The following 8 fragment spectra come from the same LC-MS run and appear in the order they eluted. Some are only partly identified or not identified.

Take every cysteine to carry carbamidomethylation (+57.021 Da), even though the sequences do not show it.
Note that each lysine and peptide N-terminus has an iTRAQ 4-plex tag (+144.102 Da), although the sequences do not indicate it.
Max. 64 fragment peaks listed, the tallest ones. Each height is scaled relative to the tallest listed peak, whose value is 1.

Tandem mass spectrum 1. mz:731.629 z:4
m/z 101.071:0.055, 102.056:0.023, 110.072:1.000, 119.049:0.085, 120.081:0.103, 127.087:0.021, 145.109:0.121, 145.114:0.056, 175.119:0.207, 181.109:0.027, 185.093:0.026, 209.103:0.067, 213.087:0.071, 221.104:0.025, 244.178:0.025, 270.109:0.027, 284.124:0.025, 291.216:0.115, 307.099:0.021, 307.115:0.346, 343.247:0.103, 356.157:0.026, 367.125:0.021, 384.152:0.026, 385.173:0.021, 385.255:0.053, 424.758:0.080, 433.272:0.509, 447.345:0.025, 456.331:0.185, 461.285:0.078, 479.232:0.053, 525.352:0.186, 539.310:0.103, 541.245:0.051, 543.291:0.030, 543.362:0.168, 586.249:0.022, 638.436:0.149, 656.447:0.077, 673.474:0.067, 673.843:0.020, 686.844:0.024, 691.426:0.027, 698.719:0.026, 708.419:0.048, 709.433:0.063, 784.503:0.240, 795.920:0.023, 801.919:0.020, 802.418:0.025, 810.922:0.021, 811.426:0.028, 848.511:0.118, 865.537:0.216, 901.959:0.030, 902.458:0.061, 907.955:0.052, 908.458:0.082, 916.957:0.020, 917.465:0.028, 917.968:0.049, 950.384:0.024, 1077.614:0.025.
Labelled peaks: y1+ +R (175.12), y3+ +PL (385.26), y7+ (865.54), y7++ (433.27), y9+ +PD (1077.61), y9++ (539.31), b1+ +V (244.18), b2+ +V (343.25), b3+ +L (456.33), b4+ +S (543.36), b5+ +L (656.45), b6+ +Q (784.50), b7++ +H (461.29), y7-NH3+ (848.51), y7-NH3++ (424.76), y15-H3PO4++ (810.92), b4-H2O+ (525.35), b5-H2O+ (638.44), internal-HA-CO (181.11), internal-PD-CO (185.09), internal-HA (209.10), internal-PD (213.09), internal-APD (284.12), internal-PDAT (385.17), internal-PDATSN (586.25), internal-PQRVPL (691.43), immonium Q (101.07), immonium H (110.07), whole tag (145.11), y15-H3PO4++ iso1 (811.43)
Plausible peptides:
1) VVLSLQHAPDATSNST(ph)PDPQRVPLR as its M+1 isotope - uncertain
2) VVLSLQHAPDATS(ph)NSTPDPQRVPLR as its M+1 isotope - outside chance
3) VVLSLQHAPDATSNS(ph)TPDPQRVPLR as its M+1 isotope - outside chance
4) VVLSLQHAPDAT(ph)SNSTPDPQRVPLR as its M+1 isotope - outside chance
Localization is not certain.

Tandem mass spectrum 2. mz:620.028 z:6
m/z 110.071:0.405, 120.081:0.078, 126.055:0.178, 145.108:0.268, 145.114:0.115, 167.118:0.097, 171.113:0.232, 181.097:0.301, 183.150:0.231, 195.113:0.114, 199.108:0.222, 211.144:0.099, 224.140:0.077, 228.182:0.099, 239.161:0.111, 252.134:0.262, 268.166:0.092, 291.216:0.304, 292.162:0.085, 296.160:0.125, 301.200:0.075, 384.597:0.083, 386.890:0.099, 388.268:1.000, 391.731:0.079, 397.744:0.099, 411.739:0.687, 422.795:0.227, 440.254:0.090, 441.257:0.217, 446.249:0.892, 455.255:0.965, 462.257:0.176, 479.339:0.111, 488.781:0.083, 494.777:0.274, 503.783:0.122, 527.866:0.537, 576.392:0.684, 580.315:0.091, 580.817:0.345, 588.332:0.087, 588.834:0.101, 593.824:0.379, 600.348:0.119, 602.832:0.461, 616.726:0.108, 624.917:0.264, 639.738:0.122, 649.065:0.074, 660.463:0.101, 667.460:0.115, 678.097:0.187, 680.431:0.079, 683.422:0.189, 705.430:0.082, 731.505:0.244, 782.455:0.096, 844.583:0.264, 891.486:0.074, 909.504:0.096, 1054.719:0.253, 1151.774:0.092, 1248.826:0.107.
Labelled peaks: y1+ +K (291.22), y2+ +P (388.27), y3+ +K (660.46), y4+ +A (731.51), y5+ +L (844.58), y5++ (422.80), y6++ +L (479.34), y7+ +P (1054.72), y7++ (527.87), y8+ +P (1151.77), y8++ (576.39), y8+++ (384.60), y9+ +P (1248.83), y9++ (624.92), y13+++ (616.73), b5++ (411.74), b6+ +S (909.50), b6++ (455.26), b7++ +P (503.78), y10-H2O++ (680.43), b6-H2O+ (891.49), b6-H2O++ (446.25), b7-H2O++ (494.78), b9-H3PO4++ (593.82), internal-PP-CO (167.12), internal-PT-CO (171.11), internal-PT-H2O (181.10), internal-PL-CO (183.15), internal-PP (195.11), internal-PT (199.11), internal-PL (211.14), internal-PTKE (600.35), internal-PLLAK (667.46), whole tag (145.11)
Plausible peptides:
1) AYGNKSPPT(ph)PTALLSPTKEPPPLLAKPK as its M+1 isotope - uncertain
2) AYGNKSPPTPTALLS(ph)PTKEPPPLLAKPK as its M+1 isotope - outside chance
3) AYGNKSPPTPT(ph)ALLSPTKEPPPLLAKPK as its M+1 isotope - outside chance
4) AYGNKSPPTPTALLSPT(ph)KEPPPLLAKPK as its M+1 isotope - outside chance
Localization is not certain.

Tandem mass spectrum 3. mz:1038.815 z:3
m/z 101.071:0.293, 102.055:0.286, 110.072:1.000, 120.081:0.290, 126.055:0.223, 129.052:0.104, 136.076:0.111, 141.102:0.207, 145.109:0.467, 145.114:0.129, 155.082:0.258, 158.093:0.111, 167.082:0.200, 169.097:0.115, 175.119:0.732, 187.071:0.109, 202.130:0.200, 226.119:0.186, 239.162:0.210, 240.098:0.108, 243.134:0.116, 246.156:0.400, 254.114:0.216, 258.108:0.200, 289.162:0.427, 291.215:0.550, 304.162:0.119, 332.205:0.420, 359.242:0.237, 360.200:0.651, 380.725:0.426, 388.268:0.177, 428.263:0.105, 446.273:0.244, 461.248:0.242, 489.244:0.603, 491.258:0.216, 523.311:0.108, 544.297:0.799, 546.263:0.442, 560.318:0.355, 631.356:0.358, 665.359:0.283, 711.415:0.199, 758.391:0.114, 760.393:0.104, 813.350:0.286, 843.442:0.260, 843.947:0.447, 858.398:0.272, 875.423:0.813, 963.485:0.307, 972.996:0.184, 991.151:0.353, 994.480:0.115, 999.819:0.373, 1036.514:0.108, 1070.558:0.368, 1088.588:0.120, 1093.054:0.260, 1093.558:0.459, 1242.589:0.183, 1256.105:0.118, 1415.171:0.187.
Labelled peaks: y1+ +R (175.12), y2+ +A (246.16), y5+ +GST (491.26), y7++ +IR (380.73), y10++ +PTE (544.30), y12++ +IE (665.36), y14++ +GE (758.39), y16++ +GL (843.44), y19++ +EQE (1036.51), y20++ +L (1093.05), b1+ +G (202.13), b2+ +S (289.16), b3+ +A (360.20), b4+ +E (489.24), b5+ +G (546.26), y1-NH3+ (158.09), y10-NH3+ (1070.56), y18-NH3++ (963.49), a3+ (332.21), a4+ (461.25), internal-AEG-H2O (240.10), internal-AEG (258.11), immonium Q (101.07), immonium E (102.06), whole tag (145.11), y16++ iso1 (843.95), y20++ iso1 (1093.56)
Plausible peptides:
1) GSAEGTS(ph)DLEQEGLGEIEPTEIRGSTAR as its M+1 isotope - uncertain
2) GSAEGT(ph)SDLEQEGLGEIEPTEIRGSTAR as its M+1 isotope - uncertain
Localization is not certain.

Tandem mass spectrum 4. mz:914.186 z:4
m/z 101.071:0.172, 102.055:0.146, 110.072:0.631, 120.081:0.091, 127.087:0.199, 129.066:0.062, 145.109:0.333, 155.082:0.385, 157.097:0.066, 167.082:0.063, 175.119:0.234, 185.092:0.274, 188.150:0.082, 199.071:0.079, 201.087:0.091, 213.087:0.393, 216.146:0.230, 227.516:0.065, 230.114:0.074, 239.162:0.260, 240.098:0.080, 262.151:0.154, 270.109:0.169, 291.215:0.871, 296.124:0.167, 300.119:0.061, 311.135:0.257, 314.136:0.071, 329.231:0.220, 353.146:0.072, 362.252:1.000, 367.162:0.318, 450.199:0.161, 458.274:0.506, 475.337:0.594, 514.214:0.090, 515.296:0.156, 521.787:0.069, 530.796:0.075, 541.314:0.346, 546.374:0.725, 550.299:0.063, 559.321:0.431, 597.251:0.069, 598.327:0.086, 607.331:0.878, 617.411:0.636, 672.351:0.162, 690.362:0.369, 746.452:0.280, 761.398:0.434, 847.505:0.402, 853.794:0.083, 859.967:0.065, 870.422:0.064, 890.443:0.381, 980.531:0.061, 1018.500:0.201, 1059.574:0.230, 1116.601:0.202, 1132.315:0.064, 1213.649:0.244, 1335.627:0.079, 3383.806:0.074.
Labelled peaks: y1+ +K (291.22), y2+ +A (362.25), y3+ +L (475.34), y4+ +A (546.37), y5+ +A (617.41), y6+ +E (746.45), y7+ +T (847.51), y9+ +PD (1059.57), y10+ +G (1116.60), y11+ +P (1213.65), y11++ (607.33), b1+ +A (216.15), b2+ +L (329.23), b3+ +E (458.27), b4+ +T (559.32), b5+ +M (690.36), b6+ +A (761.40), b7+ +E (890.44), b8+ +Q (1018.50), b11+ +TTD (1335.63), y11-H2O++ (598.33), b4-H2O+ (541.31), b5-H2O+ (672.35), b15-H3PO4++ (870.42), a1+ (188.15), internal-PG-CO (127.09), internal-PG (155.08), internal-PS-CO (157.10), internal-PS-H2O (167.08), internal-PS (185.09), internal-AE (201.09), internal-PD (213.09), internal-QT (230.11), internal-GPD (270.11), internal-PDT-H2O (296.12), internal-PDT (314.14), internal-PGPD (367.16), internal-PDTEA (514.21), internal-PGPDTE (597.25), immonium Q (101.07), immonium E (102.06), immonium H (110.07), whole tag (145.11)
Plausible peptides:
1) ALETMAEQTTDVVHS(ph)PSTDTTPGPDTEAALAK as its M+1 isotope - favoured
2) ALETMAEQTTDVVHSPSTDTT(ph)PGPDTEAALAK as its M+1 isotope - outside chance
3) ALETMAEQTTDVVHSPS(ph)TDTTPGPDTEAALAK as its M+1 isotope - outside chance
Localization is not certain.

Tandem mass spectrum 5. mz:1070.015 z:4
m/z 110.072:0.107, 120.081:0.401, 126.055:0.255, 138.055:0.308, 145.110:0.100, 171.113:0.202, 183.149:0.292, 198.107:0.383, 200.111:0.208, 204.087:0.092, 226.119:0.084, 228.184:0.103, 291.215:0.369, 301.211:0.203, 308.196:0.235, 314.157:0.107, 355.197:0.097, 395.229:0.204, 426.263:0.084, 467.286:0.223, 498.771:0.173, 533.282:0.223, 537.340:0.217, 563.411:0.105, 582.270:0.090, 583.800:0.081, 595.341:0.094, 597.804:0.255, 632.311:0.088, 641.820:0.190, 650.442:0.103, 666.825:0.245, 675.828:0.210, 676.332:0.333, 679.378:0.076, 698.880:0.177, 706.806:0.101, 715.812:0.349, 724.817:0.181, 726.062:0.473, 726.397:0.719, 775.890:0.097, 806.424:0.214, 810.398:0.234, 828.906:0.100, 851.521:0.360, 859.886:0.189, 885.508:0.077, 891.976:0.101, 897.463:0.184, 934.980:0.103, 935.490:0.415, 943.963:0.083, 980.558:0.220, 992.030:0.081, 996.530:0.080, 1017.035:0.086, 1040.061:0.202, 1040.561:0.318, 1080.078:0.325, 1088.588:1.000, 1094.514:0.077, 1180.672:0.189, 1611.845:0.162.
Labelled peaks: y1+ +K (291.22), y2+ +K (563.41), y3+ +S (650.44), y5+ +SN (851.52), y5++ (426.26), y6+ +E (980.56), y8+ +SL (1180.67), y10++ +SE (698.88), y12+ +NT (1611.85), y12++ (806.42), y17++ (1040.06), y18++ +P (1088.59), y18+++ (726.06), b1+ +R (301.21), b8+ (1094.51), y18-NH3++ (1080.08), b3-H3PO4+ (467.29), b4-H3PO4+ (595.34), b7-H3PO4+ (897.46), b8-H3PO4+ (996.53), b8-H3PO4++ (498.77), b9-H3PO4++ (582.27), internal-GI (171.11), internal-PPL (308.20), internal-PLSG (355.20), internal-PPLS (395.23), immonium F (120.08), whole tag (145.11), y18+++ iso1 (726.40), y17++ iso1 (1040.56)
Plausible peptides:
1) RPS(ph)QSSQVS(ph)ESSLSSFTPPLSGINTSESLESNSKK as its M+2 isotope - outside chance
2) RPSQSS(ph)QVS(ph)ESSLSSFTPPLSGINTSESLESNSKK as its M+2 isotope - outside chance
3) RPSQS(ph)SQVS(ph)ESSLSSFTPPLSGINTSESLESNSKK as its M+2 isotope - outside chance
4) RPS(ph)QSSQVSESSLSSFT(ph)PPLSGINTSESLESNSKK as its M+2 isotope - outside chance
Localization is not certain.

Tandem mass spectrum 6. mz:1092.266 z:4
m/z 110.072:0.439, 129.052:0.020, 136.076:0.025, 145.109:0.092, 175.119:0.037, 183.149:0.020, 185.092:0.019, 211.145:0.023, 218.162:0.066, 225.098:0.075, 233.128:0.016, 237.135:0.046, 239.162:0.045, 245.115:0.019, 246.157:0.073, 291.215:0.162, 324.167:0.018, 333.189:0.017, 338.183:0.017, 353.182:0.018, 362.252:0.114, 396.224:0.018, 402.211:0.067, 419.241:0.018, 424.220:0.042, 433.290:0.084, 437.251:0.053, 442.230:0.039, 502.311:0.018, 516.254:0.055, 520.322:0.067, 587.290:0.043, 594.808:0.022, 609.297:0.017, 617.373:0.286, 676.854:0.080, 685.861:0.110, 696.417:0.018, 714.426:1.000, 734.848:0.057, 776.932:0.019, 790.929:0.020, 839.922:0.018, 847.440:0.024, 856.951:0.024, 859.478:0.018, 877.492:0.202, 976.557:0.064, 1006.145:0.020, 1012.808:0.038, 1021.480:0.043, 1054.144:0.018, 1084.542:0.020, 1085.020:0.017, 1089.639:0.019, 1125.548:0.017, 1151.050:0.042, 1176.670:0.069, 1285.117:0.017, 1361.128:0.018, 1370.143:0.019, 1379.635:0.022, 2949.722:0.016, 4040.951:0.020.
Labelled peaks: y1+ +K (291.22), y2+ +A (362.25), y3+ +A (433.29), y4+ +S (520.32), y5+ +P (617.37), y6+ +P (714.43), y7+ +Y (877.49), y8+ +V (976.56), y9+ +L (1089.64), y10+ +S (1176.67), b1+ +T (246.16), b2+ +S (333.19), y4-H2O+ (502.31), y6-H2O+ (696.42), y7-H2O+ (859.48), b3-H3PO4+ (402.21), b4-H3PO4+ (516.25), b5-H3PO4+ (587.29), b11-H3PO4++ (594.81), b13-H3PO4++ (734.85), b15-H3PO4++ (839.92), a1+ (218.16), internal-PI-CO (183.15), internal-PS (185.09), internal-PI (211.15), internal-HS (225.10), internal-VH (237.14), internal-VHS (324.17), internal-HSL (338.18), internal-PPSA (353.18), internal-PPSAA (424.22), internal-VHSL (437.25), immonium H (110.07), immonium Y (136.08), whole tag (145.11)
Plausible peptides:
1) TSS(ph)NASTISGRLS(ph)PIMTEQDDLGDGDVHSLVYPPSAAK as its M+1 isotope - favoured

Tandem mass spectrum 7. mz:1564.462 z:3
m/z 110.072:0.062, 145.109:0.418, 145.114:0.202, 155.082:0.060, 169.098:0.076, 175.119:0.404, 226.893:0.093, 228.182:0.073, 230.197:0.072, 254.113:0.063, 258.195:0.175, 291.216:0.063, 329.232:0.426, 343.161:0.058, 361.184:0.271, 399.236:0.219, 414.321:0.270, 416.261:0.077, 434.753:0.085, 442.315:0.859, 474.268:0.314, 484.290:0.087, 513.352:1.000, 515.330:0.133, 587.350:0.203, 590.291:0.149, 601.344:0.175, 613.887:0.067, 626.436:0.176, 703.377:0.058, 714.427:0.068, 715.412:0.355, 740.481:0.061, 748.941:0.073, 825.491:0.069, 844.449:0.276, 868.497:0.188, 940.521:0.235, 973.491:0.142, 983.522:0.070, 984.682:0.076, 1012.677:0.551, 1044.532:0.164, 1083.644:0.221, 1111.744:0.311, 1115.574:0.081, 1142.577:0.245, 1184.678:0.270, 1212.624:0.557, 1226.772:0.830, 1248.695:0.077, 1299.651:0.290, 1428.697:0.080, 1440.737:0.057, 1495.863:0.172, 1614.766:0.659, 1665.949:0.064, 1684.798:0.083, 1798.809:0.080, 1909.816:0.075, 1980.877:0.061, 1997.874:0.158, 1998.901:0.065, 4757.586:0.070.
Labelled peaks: y1+ +R (175.12), y3+ +GE (361.18), y4+ +L (474.27), y5+ +L (587.35), y6+ +Q (715.41), y7+ +E (844.45), y8+ +E (973.49), y9+ +A (1044.53), y10+ +A (1115.57), y11+ +P (1212.62), y12+ +S (1299.65), y13+ +E (1428.70), y15+ +GE (1614.77), b1+ +I (258.20), b2+ +A (329.23), b3+ +L (442.32), b4+ +A (513.35), b5+ +L (626.44), b6+ +N (740.48), b7+ +K (1012.68), b8+ +V (1111.74), b9+ +D (1226.77), b9++ (613.89), b12+ +GPD (1495.86), b17++ (1083.64), b19++ +SD (1184.68), b20++ +Q (1248.70), y17-H3PO4+ (1798.81), a1+ (230.20), a3+ (414.32), a7+ (984.68), internal-GP (155.08), internal-PA (169.10), internal-DQV (343.16), internal-KDSD (590.29), internal-NKVD (601.34), whole tag (145.11)
Plausible peptides:
1) IALALNKVDGPDVALKDSDQVAQS(ph)DGEESPAAEEQLLGER as its M+1 isotope - probable
2) IALALNKVDGPDVALKDSDQVAQ(deam)S(ph)DGEESPAAEEQLLGER - outside chance
A deamidated peptide is hard to tell from a heavier isotope of the unmodified one.
Share of listed intensity explained: 79% | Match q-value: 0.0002 | Order taken from the database: G10-D12, V13-D17, S18-D19, V21-D25, G26-E27, G38-E39

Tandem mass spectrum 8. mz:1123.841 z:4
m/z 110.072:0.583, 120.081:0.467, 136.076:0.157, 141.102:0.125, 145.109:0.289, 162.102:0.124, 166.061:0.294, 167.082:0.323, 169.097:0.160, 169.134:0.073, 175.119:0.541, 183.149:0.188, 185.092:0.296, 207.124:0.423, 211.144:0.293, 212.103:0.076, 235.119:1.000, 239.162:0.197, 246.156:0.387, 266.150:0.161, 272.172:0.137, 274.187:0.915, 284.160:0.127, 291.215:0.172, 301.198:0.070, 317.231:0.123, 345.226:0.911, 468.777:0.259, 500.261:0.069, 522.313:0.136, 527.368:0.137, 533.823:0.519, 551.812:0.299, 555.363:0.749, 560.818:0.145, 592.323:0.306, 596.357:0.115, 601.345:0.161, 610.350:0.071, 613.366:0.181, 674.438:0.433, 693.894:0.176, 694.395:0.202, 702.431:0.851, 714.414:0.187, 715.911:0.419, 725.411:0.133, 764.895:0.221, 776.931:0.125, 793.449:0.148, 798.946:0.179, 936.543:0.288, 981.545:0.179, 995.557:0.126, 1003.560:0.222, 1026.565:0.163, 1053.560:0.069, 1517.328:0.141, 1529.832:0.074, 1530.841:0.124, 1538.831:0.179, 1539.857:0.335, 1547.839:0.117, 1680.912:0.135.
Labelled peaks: y1+ +R (175.12), y2+ +V (274.19), y5+ +PLE (613.37), y6+ +T (714.41), y9++ +PVR (533.82), y13++ (764.90), b1+ +T (246.16), b2+ +V (345.23), b4+ +PL (555.36), b5+ +F (702.43), b7+ +PH (936.54), b7++ (468.78), b9++ +PS (560.82), b10++ +V (610.35), y13-H3PO4++ (715.91), b9-H2O++ (551.81), b10-H2O++ (601.35), b14-H3PO4++ (793.45), a2+ (317.23), a4+ (527.37), a5+ (674.44), internal-PA-CO (141.10), internal-PS-H2O (167.08), internal-PA (169.10), internal-PL-CO (183.15), internal-PS (185.09), internal-PH-CO (207.12), internal-PL (211.14), internal-PH (235.12), internal-PSV-H2O (266.15), internal-PSV (284.16), internal-PLFPH (592.32), immonium H (110.07), immonium F (120.08), whole tag (145.11)
Plausible peptides:
1) TVPLFPHPSVPSLS(ph)PTESKPALQPSPPTS(ph)PVRTPLEVR as its M+1 isotope - outside chance
2) TVPLFPHPSVPSLSPTESKPALQPS(ph)PPTS(ph)PVRTPLEVR as its M+1 isotope - outside chance
3) TVPLFPHPS(ph)VPSLSPTESKPALQPSPPTS(ph)PVRTPLEVR as its M+1 isotope - outside chance
4) TVPLFPHPSVPS(ph)LSPTESKPALQPSPPTS(ph)PVRTPLEVR as its M+1 isotope - outside chance
Localization is not certain.

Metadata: Sample organism: Mus musculus. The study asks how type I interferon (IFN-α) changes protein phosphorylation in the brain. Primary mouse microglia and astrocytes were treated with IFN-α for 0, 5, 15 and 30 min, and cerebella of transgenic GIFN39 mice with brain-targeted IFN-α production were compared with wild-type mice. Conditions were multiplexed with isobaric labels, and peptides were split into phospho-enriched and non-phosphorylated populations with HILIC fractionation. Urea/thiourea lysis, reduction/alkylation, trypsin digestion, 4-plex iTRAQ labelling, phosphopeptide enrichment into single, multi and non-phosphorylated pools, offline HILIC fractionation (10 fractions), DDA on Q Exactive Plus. Sample details: material: primary astrocytes; extract: singly phosphorylated peptides; fraction: 2. Digest: trypsin.